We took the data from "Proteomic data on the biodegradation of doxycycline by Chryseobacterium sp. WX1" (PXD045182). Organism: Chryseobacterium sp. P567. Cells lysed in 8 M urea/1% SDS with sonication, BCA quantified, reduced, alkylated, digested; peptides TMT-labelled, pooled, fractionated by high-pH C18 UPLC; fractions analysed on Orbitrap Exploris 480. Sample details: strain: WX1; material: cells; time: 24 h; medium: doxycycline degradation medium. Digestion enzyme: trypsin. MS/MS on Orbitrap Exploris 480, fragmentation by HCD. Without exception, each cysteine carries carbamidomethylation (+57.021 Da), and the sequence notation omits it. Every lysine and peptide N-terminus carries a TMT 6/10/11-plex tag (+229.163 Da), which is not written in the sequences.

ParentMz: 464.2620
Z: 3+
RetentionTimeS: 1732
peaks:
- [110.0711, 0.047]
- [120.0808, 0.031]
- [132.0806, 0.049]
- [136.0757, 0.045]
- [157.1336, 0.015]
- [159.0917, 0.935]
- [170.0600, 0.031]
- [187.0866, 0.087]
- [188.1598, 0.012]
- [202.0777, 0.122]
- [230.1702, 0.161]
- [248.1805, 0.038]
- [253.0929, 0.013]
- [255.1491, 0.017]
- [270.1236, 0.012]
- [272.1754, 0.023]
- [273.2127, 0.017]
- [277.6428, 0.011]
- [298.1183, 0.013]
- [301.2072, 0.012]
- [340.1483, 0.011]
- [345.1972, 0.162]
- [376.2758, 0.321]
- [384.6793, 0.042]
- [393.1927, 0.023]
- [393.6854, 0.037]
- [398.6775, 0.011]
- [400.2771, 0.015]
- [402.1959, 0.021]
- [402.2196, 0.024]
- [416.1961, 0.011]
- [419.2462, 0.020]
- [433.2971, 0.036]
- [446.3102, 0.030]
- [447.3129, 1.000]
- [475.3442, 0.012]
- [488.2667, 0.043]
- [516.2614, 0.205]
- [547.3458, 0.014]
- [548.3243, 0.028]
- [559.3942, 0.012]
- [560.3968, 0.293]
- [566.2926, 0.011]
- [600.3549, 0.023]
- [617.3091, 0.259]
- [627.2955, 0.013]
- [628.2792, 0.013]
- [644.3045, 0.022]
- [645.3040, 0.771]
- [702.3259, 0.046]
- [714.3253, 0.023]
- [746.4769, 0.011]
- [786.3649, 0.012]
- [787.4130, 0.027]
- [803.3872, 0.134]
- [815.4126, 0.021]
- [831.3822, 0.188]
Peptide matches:
* ANDDWAIK [0.80]
* ANDDWIAK [0.10]
The order of two neighbouring residues is in doubt.
Precursor neutral mass: 1389.764 Da
Labelled peaks (top candidate):
- 376.2758: y1
- 560.3968: y3
- 746.4769: y4
- 301.2072: b1
- 645.3040: b4
- 831.3822: b5
- 627.2955: b4-H2O
- 628.2792: b4-NH3
- 273.2127: a1
- 617.3091: a4
- 803.3872: a5
- 159.0917: imm W
- 230.1702: tag ion